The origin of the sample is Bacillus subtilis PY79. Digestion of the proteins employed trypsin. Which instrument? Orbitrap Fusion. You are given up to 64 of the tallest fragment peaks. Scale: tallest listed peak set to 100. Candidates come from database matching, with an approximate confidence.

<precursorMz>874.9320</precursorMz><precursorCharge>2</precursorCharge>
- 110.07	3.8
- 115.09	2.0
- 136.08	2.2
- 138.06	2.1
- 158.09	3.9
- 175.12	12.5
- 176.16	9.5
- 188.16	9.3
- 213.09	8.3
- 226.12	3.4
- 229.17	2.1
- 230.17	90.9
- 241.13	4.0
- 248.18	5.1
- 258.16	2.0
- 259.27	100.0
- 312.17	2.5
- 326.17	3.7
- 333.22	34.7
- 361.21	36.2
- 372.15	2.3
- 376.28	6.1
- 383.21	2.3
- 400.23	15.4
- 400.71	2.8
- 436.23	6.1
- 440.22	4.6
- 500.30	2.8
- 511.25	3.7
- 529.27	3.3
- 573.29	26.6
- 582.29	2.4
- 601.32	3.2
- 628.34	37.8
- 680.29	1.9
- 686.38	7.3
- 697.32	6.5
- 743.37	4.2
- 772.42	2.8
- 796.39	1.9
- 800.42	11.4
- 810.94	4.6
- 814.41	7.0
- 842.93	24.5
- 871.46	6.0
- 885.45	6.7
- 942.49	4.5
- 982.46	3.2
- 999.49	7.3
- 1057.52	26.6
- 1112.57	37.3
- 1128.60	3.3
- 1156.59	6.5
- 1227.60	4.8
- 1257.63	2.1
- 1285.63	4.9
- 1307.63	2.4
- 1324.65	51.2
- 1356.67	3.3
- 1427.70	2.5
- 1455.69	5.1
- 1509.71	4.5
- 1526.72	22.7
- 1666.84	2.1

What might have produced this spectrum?
1. (tmt)-MPDLNAADVEAAM(ox)R 99%

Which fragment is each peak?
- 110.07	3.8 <unassigned>
- 115.09	2.0 <unassigned>
- 136.08	2.2 <unassigned>
- 138.06	2.1 <unassigned>
- 158.09	3.9 <y1-NH3>
- 175.12	12.5 <y1>
- 176.16	9.5 <unassigned>
- 188.16	9.3 <unassigned>
- 213.09	8.3 <unassigned>
- 226.12	3.4 <unassigned>
- 229.17	2.1 <unassigned>
- 230.17	90.9 <cleaved tag>
- 241.13	4.0 <unassigned>
- 248.18	5.1 <unassigned>
- 258.16	2.0 <y2-CH4SO>
- 259.27	100.0 <unassigned>
- 312.17	2.5 <unassigned>
- 326.17	3.7 <internal PDL>
- 333.22	34.7 <a1>
- 361.21	36.2 <b1>
- 372.15	2.3 <internal NAAD>
- 376.28	6.1 <unassigned>
- 383.21	2.3 <unassigned>
- 400.23	15.4 <y4-CH4SO>
- 400.71	2.8 <unassigned>
- 436.23	6.1 <unassigned>
- 440.22	4.6 <internal PDLN>
- 500.30	2.8 <unassigned>
- 511.25	3.7 <internal PDLNA>
- 529.27	3.3 <y5-CH4SO>
- 573.29	26.6 <b3>
- 582.29	2.4 <internal PDLNAA>
- 601.32	3.2 <unassigned>
- 628.34	37.8 <y6-CH4SO>
- 680.29	1.9 <unassigned>
- 686.38	7.3 <b4>
- 697.32	6.5 <unassigned>
- 743.37	4.2 <y7-CH4SO>
- 772.42	2.8 <a5>
- 796.39	1.9 <unassigned>
- 800.42	11.4 <b5>
- 810.94	4.6 <unassigned>
- 814.41	7.0 <y8-CH4SO>
- 842.93	24.5 <prec-CH4SO^2+>
- 871.46	6.0 <b6>
- 885.45	6.7 <y9-CH4SO>
- 942.49	4.5 <b7>
- 982.46	3.2 <unassigned>
- 999.49	7.3 <y10-CH4SO>
- 1057.52	26.6 <b8>
- 1112.57	37.3 <y11-CH4SO>
- 1128.60	3.3 <a9>
- 1156.59	6.5 <b9>
- 1227.60	4.8 <y12-CH4SO>
- 1257.63	2.1 <a10>
- 1285.63	4.9 <b10>
- 1307.63	2.4 <unassigned>
- 1324.65	51.2 <y13-CH4SO>
- 1356.67	3.3 <b11>
- 1427.70	2.5 <b12>
- 1455.69	5.1 <unassigned>
- 1509.71	4.5 <unassigned>
- 1526.72	22.7 <unassigned>
- 1666.84	2.1 <unassigned>

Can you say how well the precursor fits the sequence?
m/z (calc) = 874.9291; error = +3.3 ppm.

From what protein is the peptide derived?
Large ribosomal subunit protein uL11 (rplK, Q06796), residues 113 to 126.